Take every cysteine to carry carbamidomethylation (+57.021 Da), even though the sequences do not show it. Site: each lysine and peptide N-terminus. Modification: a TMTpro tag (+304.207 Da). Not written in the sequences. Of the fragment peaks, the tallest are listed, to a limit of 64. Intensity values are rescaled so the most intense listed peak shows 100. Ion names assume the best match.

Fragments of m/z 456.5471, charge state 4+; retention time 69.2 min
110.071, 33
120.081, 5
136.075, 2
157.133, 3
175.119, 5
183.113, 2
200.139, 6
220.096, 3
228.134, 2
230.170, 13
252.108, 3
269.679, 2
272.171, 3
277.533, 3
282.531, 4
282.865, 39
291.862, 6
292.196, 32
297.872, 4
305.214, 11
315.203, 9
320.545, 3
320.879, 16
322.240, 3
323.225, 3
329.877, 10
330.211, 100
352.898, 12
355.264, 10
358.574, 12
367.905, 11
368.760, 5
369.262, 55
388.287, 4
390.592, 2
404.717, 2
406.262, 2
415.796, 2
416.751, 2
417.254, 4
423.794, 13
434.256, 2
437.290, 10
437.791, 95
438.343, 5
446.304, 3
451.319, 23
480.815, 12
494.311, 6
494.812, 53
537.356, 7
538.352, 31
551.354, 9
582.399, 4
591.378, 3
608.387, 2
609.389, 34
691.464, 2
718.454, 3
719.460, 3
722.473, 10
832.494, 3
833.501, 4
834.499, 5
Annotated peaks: 451.319 (y(1)+ +K), 538.352 (y(2)+ +S), 269.679 (y(2)++), 609.389 (y(3)+ +A), 722.473 (y(4)+ +L), 369.262 (b(1)++ +K), 437.791 (b(2)++ +H), 292.196 (b(2)+++), 494.812 (b(3)++ +N), 330.211 (b(3)+++), 551.354 (b(4)++ +L), 367.905 (b(4)+++), 591.378 (y(3)-H2O+), 200.139 (int NL-CO), 228.134 (int NL), 252.108 (int HN), 110.071 (Imm-H), 305.214 (tag ion)
Putative peptide: KHNLLASK
Match confidence: 0.99
Modifications: only the fixed ones
Molecular formula: C64[13C]21H146N16[15N]6O20
Error: -1.0 ppm
Intensity explained: 65%
Bonds covered: 7 of 7
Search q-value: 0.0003
Source protein: Spectrin beta chain, non-erythrocytic 1 (SPTBN1, Q01082)
Protein positions: 1478-1485
Measured neutral mass: 1822.159 Da

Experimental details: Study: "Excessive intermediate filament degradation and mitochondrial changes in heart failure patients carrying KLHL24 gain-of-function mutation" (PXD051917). Taxonomy: Homo sapiens. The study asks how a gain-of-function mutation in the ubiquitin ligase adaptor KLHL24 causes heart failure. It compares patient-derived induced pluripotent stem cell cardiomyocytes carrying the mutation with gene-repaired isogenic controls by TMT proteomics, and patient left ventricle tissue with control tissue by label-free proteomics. The digestion used trypsin. MS instrument: Orbitrap Exploris 480 | fragmentation: HCD.